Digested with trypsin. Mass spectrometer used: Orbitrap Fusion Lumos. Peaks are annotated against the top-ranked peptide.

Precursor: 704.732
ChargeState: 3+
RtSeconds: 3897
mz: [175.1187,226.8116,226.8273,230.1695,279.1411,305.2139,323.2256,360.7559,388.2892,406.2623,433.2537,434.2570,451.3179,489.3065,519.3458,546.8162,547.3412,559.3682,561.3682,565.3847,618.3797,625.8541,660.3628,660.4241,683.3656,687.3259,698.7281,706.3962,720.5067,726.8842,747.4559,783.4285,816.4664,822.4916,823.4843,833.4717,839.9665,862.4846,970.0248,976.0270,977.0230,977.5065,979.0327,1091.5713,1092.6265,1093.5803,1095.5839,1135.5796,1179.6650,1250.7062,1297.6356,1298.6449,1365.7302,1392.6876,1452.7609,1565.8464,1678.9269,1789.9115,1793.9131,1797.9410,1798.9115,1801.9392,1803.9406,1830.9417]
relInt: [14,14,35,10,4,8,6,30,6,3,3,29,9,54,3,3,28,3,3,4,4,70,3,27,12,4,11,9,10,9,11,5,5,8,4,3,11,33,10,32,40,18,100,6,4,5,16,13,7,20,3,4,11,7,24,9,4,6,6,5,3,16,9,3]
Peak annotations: 175.1187 [y1], 720.5067 [y3], 360.7559 [y3++], 489.3065 [y6++], 1092.6265 [y7], 546.8162 [y7++], 1179.6650 [y8], 1250.7062 [y9], 625.8541 [y9++], 1365.7302 [y10], 683.3656 [y10++], 1452.7609 [y11], 726.8842 [y11++], 1565.8464 [y12], 783.4285 [y12++], 1678.9269 [y13], 839.9665 [y13++], 434.2570 [b1], 547.3412 [b2], 660.4241 [b3], 747.4559 [b4], 862.4846 [b5], 1135.5796 [b8], 1392.6876 [b11], 406.2623 [a1], 519.3458 [a2], 698.7281 [parent-H2O+++], 305.2139 [whole tag]
Possible identities:
1. [+304.2071]-ELISN[+0.9840]ASDAADK[+304.2071]LR (99%)
Intensity explained: 53%
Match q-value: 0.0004
Measured neutral mass: 2111.174 Da
Order taken from the database: A9-D11, K12-L13